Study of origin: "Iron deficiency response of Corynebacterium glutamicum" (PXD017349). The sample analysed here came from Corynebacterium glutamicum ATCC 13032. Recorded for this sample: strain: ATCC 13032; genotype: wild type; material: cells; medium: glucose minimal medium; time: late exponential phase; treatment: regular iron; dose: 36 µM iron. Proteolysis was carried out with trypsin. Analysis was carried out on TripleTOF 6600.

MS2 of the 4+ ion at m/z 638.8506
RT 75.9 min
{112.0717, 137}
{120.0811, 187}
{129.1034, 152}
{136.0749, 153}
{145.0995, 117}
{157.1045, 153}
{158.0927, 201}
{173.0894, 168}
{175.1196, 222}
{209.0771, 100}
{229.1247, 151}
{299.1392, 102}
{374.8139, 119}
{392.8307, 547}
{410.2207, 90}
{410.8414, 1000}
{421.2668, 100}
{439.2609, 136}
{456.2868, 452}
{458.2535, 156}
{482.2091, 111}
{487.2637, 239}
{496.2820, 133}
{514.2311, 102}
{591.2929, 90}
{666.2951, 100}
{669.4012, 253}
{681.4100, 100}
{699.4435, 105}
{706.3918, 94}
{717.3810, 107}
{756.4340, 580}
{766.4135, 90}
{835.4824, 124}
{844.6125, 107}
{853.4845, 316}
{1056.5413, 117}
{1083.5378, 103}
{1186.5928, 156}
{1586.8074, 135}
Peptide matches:
1. TALDSKDADRVMLLGIPSGGVPLAR [0.90]
Modified residues: none
Elemental formula: C110H190N32O35S
Precursor error: -2.3 ppm
Backbone bonds with an ion: 7 of 24
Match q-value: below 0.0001
From protein: Bifunctional protein PyrR (pyrR, P59011)
Species: Corynebacterium glutamicum
Precursor neutral mass: 2551.373 Da
Order taken from the database: T1-A2, L3-G15, G19-V21, P22-A24
Assigned peaks: a2 at 145.0995 | y1-NH3 at 158.0927 | b2 at 173.0894 | y1 at 175.1196 | y2-NH3 at 229.1247 | y4-NH3 at 439.2609 | y4 at 456.2868 | y7 at 669.4012 | y8 at 756.4340 | y9-H2O at 835.4824 | y9 at 853.4845 | b15 at 1586.8074